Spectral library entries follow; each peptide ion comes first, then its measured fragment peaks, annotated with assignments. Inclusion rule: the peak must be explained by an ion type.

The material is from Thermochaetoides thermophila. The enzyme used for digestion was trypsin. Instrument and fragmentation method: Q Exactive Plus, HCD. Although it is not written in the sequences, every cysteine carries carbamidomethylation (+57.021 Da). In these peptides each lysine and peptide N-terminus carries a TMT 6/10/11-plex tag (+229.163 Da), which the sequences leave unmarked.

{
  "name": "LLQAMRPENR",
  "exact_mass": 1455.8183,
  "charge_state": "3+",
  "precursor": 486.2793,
  "mass": [104.053,112.087,158.093,175.119,230.170,258.132,272.135,289.161,315.258,327.669,343.254,418.203,437.221,456.340,471.791,480.277,480.606,498.230,501.251,515.256,520.316,557.791,584.396,584.839,627.441,638.405,641.860,654.332,655.433,785.370,786.468,856.406,984.461,1097.545],
  "intensity": [222,222,134,575,798,169,150,788,125,66,508,69,59,483,229,123,408,134,92,999,88,194,519,592,56,114,333,223,567,277,114,348,79,77],
  "label": ["imm M","imm R-NH3","y1-NH3","y1","cleaved tag","y4^2+","y2-NH3","y2","a1","y5-NH3^2+","b1","y3","y7^2+","b2","b6^2+","precursor-H2O^3+","precursor-NH3^3+","y4-NH3","y8^2+","y4","b7^2+","y9^2+","b3","b8^2+","a4","b4-NH3","b9^2+","y5-NH3","b4","y6-NH3","b5","y7-NH3","y8-NH3","y9-NH3"]
}
Posterior probability: 0.99

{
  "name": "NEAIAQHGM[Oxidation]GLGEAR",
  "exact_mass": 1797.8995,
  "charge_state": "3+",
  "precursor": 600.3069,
  "mass": [101.071,110.071,158.092,175.118,195.087,200.102,229.129,230.169,246.155,344.212,432.219,440.224,445.260,463.217,472.223,473.255,488.264,488.757,497.268,525.779,527.250,527.747,544.292,578.973,594.302,594.631,602.325,627.808,629.380,657.376,684.348,685.362,700.418,712.861,728.413,742.383,749.359,777.381,788.371,806.381,828.477,856.471,879.442,943.440,993.521,1007.493,1142.533],
  "intensity": [59,658,45,129,64,56,42,170,447,49,119,290,35,35,197,184,34,56,155,214,29,29,625,917,70,147,333,58,92,671,28,271,31,39,688,999,117,92,31,434,170,918,381,134,29,58,39],
  "label": ["imm Q","imm H","y1-NH3","y1","internal-HG","internal-AQ","y2-NH3","cleaved tag","y2","b1","y4","y9-CH4SO^2+","a2","y9-H2O^2+","y9^2+","b2","b7-H2O^2+","b7-NH3^2+","b7^2+","b8^2+","y10-H2O^2+","y10-H2O^2+ isotope","b3","precursor-CH4SO^3+","precursor-H2O^3+","precursor-NH3^3+","y6","b10^2+","a4","b4","b11^2+","y7-CH4SO","a5","b12^2+","b5","y8-CH4SO","y7","b13^2+","y8-H2O","y8","a6","b6","y9-CH4SO","y9","b7","y10-CH4SO","y11"]
}
Posterior probability: 0.99

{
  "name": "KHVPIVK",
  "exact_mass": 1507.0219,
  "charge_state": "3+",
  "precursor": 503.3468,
  "mass": [110.071,183.149,209.139,211.144,230.170,237.134,294.217,310.212,343.244,362.747,376.275,412.281,460.808,475.344,517.350,559.434,566.884,587.428,588.428,685.481,696.491,724.488,784.550,795.561,823.557,921.609],
  "intensity": [31,69,15,42,118,15,65,11,76,769,159,816,32,255,58,16,27,85,107,999,23,110,38,32,73,18],
  "label": ["imm H","internal-PI-CO","internal-HV-CO","internal-PI","cleaved tag","internal-HV","b1^2+","internal-VPI","y4^2+","b2^2+","y1","b3^2+","b4^2+","y2","b5^2+","a1","b6^2+","b1","y3","y4","a2","b2","y5","a3","b3","y6"]
}
Posterior probability: 0.99

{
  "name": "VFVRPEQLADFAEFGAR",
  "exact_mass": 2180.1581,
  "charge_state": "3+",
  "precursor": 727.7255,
  "mass": [112.086,120.080,158.092,175.118,227.102,229.129,230.170,286.150,301.243,303.176,329.237,334.139,337.150,355.160,366.242,433.218,450.245,476.306,479.288,534.805,543.318,575.374,579.290,599.862,635.377,650.323,692.891,714.449,721.719,722.054,766.427,766.926,797.393,801.943,866.465,912.418,926.966,927.472,940.002,940.544,968.507,983.453,1004.022,1004.523,1068.609,1096.537,1207.569,1224.594,1450.690],
  "intensity": [49,308,117,274,61,50,313,120,115,43,188,52,46,134,156,85,420,169,198,46,80,117,92,68,106,133,999,476,126,194,196,250,731,439,831,283,243,329,63,135,203,358,86,130,91,185,68,131,225],
  "label": ["imm R-NH3","imm F","y1-NH3","y1","internal-PE","y2-NH3","cleaved tag","y3-NH3","a1","y3","b1","internal-ADF","internal-PEQ-H2O","internal-PEQ","b4^2+","y4-NH3","y4","b2","b6^2+","b7-NH3^2+","b7^2+","b3","y5","b8^2+","b9^2+","y6","b10^2+","b4-NH3","precursor-H2O^3+","precursor-NH3^3+","b11^2+","b11^2+ isotope","y7","b12^2+","b13^2+","y8","y16^2+","y16^2+ isotope","b14^2+","b6-NH3","b15^2+","y9","b16^2+","b16^2+ isotope","b7-NH3","y10","y11-NH3","y11","y13"]
}
Posterior probability: 0.99

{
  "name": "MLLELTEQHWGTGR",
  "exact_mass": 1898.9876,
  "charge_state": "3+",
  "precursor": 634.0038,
  "mass": [101.071,102.055,110.071,112.087,158.092,159.091,175.119,197.128,203.102,215.139,230.170,231.097,232.140,296.149,324.144,333.188,333.215,357.177,361.210,373.181,390.209,412.201,412.694,446.298,474.294,476.722,536.251,559.260,576.288,587.378,592.793,627.998,628.330,662.859,688.426,696.321,713.347,716.421,755.898,784.409,801.509,823.396,824.379,829.505,841.405,912.541,930.553,952.436,953.428,970.448,1031.599,1041.584,1054.473,1059.594,1071.496,1159.658,1169.633,1184.582,1187.652],
  "intensity": [27,86,402,21,24,52,69,48,22,33,105,51,50,30,32,48,24,221,104,33,480,81,87,20,255,31,60,40,906,340,39,63,168,82,57,38,538,999,23,19,28,27,98,405,232,134,199,29,43,184,26,92,34,196,166,34,32,45,203],
  "label": ["imm Q","imm E","imm H","imm R-NH3","y1-NH3","imm W","y1","internal-LT-H2O","internal-TE-CO","internal-LT","cleaved tag","internal-TE","y2","internal-HW-CO","internal-HW","y3","a1","y6^2+","b1","y4-NH3","y4","y7-H2O^2+","y7-NH3^2+","a2","b2","y8-H2O^2+","y9^2+","y5-NH3","y5","b3","y10^2+","precursor-H2O^3+","precursor-NH3^3+","b9^2+","a4","y6-NH3","y6","b4","b10^2+","b11^2+","a5","y7-H2O","y7-NH3","b5","y7","b6-H2O","b6","y8-H2O","y8-NH3","y8","a7","b7-H2O","y9-NH3","b7","y9","a8","b8-H2O","y10","b8"]
}
Posterior probability: 0.99

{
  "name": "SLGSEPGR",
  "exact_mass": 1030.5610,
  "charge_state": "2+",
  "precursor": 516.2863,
  "mass": [112.087,158.092,175.118,230.170,289.207,312.165,317.201,329.192,430.284,487.309,507.282,546.343,556.330,574.340,602.287,675.385,685.370,703.381,715.373,800.436,857.457],
  "intensity": [68,79,337,492,50,322,142,855,77,87,124,43,32,231,110,304,120,999,131,35,127],
  "label": ["imm R-NH3","y1-NH3","y1","cleaved tag","a1","y3-NH3","b1","y3","b2","b3","precursor-H2O^2+","a4","b4-H2O","b4","y6","a5","b5-H2O","b5","y7","b6","b7"]
}
Posterior probability: 0.99